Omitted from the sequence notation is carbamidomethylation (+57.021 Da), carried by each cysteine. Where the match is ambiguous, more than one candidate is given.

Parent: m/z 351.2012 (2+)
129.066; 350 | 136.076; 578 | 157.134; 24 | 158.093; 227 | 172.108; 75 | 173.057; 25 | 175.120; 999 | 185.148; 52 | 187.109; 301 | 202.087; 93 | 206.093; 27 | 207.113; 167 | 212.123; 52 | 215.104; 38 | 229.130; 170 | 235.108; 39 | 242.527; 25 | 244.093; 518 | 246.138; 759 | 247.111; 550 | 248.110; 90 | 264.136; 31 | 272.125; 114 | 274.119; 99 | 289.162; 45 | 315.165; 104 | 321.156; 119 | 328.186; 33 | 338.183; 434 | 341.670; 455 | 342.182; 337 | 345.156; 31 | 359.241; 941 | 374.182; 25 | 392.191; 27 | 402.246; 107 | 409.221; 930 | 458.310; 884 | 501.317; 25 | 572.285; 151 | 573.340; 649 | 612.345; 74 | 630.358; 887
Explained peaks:
175.120 y1+ +R
359.241 y3+ +IA
458.310 y4+ +V
573.340 y5+ +D
630.358 y6+ +G
129.066 b2+ +AG
244.093 b3+ +D
158.093 y1-NH3+
229.130 y2-NH3+
612.345 y6-H2O+
173.057 internal GD
187.109 internal DV-CO
215.104 internal DV
272.125 internal GDV
328.186 internal DVI
Putative peptide: AGDVIAR (toss-up) / AGDVLAR (long shot)
I/L variants: identical fragment masses.
Precursor neutral mass: 700.388 Da

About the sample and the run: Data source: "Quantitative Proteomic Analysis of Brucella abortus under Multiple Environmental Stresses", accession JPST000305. The material is from Brucella abortus. Sample details: strain: 104-M; material: cells. Protein digestion was performed with trypsin. MS instrument: Q Exactive.